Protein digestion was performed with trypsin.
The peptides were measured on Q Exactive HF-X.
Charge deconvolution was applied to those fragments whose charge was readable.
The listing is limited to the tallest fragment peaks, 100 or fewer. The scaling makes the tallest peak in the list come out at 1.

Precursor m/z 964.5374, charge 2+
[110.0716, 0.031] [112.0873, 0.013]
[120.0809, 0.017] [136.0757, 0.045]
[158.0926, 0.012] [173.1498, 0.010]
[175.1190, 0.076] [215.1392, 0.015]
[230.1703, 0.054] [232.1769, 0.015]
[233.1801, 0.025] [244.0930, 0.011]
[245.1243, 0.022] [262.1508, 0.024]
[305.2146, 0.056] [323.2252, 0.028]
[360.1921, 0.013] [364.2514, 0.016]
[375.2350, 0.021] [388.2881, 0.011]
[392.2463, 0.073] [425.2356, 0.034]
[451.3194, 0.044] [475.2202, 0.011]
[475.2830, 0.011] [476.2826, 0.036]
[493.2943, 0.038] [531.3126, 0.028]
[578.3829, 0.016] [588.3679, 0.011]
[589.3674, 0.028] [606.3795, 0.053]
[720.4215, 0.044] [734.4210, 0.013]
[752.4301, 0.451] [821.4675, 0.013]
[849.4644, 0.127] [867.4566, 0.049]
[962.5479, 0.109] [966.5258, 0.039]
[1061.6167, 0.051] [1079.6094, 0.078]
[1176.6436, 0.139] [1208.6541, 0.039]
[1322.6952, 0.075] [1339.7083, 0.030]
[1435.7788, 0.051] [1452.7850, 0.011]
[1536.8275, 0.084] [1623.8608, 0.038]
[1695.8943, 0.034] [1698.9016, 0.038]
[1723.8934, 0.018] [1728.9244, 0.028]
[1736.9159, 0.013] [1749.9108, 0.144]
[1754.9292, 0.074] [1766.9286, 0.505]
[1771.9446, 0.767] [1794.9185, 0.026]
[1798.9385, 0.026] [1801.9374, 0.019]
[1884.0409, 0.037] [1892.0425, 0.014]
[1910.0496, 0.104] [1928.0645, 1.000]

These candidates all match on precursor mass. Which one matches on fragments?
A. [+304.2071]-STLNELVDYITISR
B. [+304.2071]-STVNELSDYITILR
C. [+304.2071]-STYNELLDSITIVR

Answer: A

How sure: 99%
Annotated peaks:
immonium R-NH3: 112.09
immonium Y: 136.08
y1-NH3: 158.09
y1: 175.12
y2-NH3: 245.12
y2: 262.15
tag ion: 305.21
a1: 364.25
y3: 375.24
b1: 392.25
b2-H2O: 475.28
y4: 476.28
b2: 493.29
a3: 578.38
b3-H2O: 588.37
y5: 589.37
b3: 606.38
b4: 720.42
y6-H2O: 734.42
y6: 752.43
a5: 821.47
b5: 849.46
y7: 867.46
b6: 962.55
y8: 966.53
b7: 1061.62
y9: 1079.61
b8: 1176.64
y10: 1208.65
y11: 1322.70
b9: 1339.71
y12: 1435.78
b10: 1452.79
y13: 1536.83
b13-NH3: 1736.92
precursor: 1928.06